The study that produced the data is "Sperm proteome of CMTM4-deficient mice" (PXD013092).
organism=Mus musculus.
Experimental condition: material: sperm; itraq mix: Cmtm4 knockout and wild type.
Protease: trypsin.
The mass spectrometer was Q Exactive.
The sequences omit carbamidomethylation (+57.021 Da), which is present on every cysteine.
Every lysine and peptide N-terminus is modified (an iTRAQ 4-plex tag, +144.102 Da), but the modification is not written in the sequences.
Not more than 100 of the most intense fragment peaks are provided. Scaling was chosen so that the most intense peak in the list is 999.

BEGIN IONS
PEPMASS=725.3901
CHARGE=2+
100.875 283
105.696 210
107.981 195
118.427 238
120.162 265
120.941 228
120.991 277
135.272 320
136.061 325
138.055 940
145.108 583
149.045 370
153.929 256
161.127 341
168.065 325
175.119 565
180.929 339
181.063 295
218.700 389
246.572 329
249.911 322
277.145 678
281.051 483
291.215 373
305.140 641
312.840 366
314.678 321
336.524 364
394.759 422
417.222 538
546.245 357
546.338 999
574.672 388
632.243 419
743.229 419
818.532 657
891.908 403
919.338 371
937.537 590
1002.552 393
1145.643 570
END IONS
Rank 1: CPDDKPGTK (95%)
Molecular formula: C53[13C]9H104N15[15N]3O19S; Explained intensity: 29%; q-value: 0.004; Protein: A-kinase anchor protein 3 (Akap3, O88987); Residues: 229-237; Neutral mass: 1448.766 Da; Residues whose order the peaks leave open: P2-D4, P6-T8
Fragment matches: [(145.11, "tag ion"), (277.15, "a1+"), (291.22, "y1+"), (305.14, "b1+"), (546.34, "y4+"), (632.24, "b4+"), (818.53, "y5+"), (1145.64, "y8+")]